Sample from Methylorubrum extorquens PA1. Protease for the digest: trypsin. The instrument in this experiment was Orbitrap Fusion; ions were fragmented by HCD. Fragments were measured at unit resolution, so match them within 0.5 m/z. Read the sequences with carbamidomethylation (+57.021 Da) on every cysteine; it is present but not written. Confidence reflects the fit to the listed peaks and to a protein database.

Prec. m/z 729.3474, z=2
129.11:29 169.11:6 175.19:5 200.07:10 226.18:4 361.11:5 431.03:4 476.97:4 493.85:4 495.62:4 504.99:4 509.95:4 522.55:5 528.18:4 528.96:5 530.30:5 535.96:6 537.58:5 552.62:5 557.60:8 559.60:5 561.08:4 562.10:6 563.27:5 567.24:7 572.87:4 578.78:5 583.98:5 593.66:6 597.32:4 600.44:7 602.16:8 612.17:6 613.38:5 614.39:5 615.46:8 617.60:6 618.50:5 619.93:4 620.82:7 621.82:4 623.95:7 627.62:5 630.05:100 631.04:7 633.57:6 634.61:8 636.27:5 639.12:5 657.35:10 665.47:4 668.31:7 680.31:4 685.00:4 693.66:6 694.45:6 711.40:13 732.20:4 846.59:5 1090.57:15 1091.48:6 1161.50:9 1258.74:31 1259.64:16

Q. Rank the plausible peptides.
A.
1. AKPADEDEQAIDR (0.99)

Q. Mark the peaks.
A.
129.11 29 none
169.11 6 none
175.19 5 y1
200.07 10 b2
226.18 4 none
361.11 5 none
431.03 4 none
476.97 4 none
493.85 4 none
495.62 4 none
504.99 4 none
509.95 4 none
522.55 5 none
528.18 4 none
528.96 5 none
530.30 5 none
535.96 6 none
537.58 5 none
552.62 5 none
557.60 8 none
559.60 5 none
561.08 4 none
562.10 6 none
563.27 5 none
567.24 7 none
572.87 4 none
578.78 5 none
583.98 5 none
593.66 6 none
597.32 4 none
600.44 7 none
602.16 8 y5
612.17 6 b6
613.38 5 none
614.39 5 none
615.46 8 none
617.60 6 none
618.50 5 none
619.93 4 none
620.82 7 none
621.82 4 none
623.95 7 none
627.62 5 none
630.05 100 y11++
631.04 7 none
633.57 6 none
634.61 8 none
636.27 5 none
639.12 5 none
657.35 10 none
665.47 4 none
668.31 7 none
680.31 4 none
685.00 4 none
693.66 6 none
694.45 6 none
711.40 13 none
732.20 4 none
846.59 5 none
1090.57 15 y9
1091.48 6 y9 iso1
1161.50 9 y10
1258.74 31 y11
1259.64 16 y11 iso1

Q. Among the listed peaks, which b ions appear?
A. b2 and b6.

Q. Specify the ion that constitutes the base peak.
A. What appears at m/z 630.05 is y11++, namely the last 11 residues (PADEDEQAIDR), charge 2+.